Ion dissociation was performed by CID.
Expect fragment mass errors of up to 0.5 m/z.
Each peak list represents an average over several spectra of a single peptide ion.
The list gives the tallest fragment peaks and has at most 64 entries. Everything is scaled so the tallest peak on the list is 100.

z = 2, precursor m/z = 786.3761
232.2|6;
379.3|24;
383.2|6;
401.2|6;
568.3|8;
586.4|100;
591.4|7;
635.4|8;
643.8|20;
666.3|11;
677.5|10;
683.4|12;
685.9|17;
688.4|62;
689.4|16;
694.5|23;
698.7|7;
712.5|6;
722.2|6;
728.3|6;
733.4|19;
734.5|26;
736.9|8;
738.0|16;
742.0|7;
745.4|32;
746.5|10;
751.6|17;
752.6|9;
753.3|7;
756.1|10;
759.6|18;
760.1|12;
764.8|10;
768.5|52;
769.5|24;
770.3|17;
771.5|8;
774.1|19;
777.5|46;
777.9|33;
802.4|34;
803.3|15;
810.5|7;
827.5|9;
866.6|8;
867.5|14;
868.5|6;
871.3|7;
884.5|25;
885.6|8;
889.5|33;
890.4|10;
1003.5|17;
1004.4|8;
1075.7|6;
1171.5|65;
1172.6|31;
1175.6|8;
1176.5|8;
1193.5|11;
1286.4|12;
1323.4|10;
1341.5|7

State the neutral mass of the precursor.
First m/z − 1.00728, then × 2: 1570.738 Da.

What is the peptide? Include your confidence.
ALTDPANSGGPPDFGR
P(correct): 99%
Other contenders: none close

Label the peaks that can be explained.
232.2: y(2) +GR; 379.3: y(3) +F; 591.4: y(5) +PD; 688.4: y(6) +P; 745.4: y(7) +G; 802.4: y(8) +G; 889.5: y(9) +S; 1003.5: y(10) +N; 1171.5: y(12) +PA; 586.4: y(12)^2; 643.8: y(13)^2 +D; 694.5: y(14)^2 +T; 401.2: b(4); 683.4: b(7) +PAN; 827.5: b(9) +SG; 884.5: b(10) +G; 1193.5: b(13) +PPD; 728.3: y(7)-NH3; 871.3: y(9)-H2O; 742.0: y(15)-H2O^2; 383.2: b(4)-H2O; 666.3: b(7)-NH3; 753.3: b(8)-NH3; 810.5: b(9)-NH3; 867.5: b(10)-NH3; 1175.6: b(13)-H2O; 777.5: parent-H2O^2; 689.4: y(6) isotope; 746.5: y(7) isotope; 803.3: y(8) isotope; 868.5: b(10)-NH3 isotope; 885.6: b(10) isotope; 890.4: y(9) isotope; 1004.4: y(10) isotope; 1172.6: y(12) isotope

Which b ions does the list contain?
b4, b7, b9, b10 and b13.

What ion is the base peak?
The peak at m/z 586.4 belongs to y(12)^2, i.e. the last 12 residues (PANSGGPPDFGR), charge 2+.

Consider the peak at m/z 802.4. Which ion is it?
The peak at m/z 802.4 is the ion y(8), which here means the last 8 residues (GGPPDFGR), charge 1+.

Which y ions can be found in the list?
y2, y3, y5, y6, y7, y8, y9, y10, y12, y13 and y14.